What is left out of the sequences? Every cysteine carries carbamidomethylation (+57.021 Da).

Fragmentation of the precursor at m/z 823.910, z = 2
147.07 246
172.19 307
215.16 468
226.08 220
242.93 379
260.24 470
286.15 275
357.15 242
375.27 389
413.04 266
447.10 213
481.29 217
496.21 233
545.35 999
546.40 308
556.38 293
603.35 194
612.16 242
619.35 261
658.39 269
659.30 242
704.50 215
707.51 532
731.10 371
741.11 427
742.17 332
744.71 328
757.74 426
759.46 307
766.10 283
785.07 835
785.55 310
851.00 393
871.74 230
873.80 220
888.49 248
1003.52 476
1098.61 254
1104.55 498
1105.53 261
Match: LENGETDETIGIDLK
Estimated confidence: 0.99
Calculated monoisotopic mass: 1645.8047 Da; Matched intensity: 39%; Organism: Trichodesmium erythraeum
Ion assignments: 147.07 y1, 215.16 a2, 226.08 b2-NH3, 260.24 y2, 357.15 b3, 375.27 y3, 545.35 y5, 546.40 y5+i, 658.39 y6, 759.46 y7, 888.49 y8, 1003.52 y9, 1104.55 y10, 1105.53 y10+i

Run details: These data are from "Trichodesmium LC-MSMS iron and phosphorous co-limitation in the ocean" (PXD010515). Organism(s): Trichodesmium erythraeum IMS101. Recorded for this sample: strain: IMS101. enzyme=trypsin. MS instrument: Orbitrap Fusion. Fragment m/z values are accurate only to about 0.5.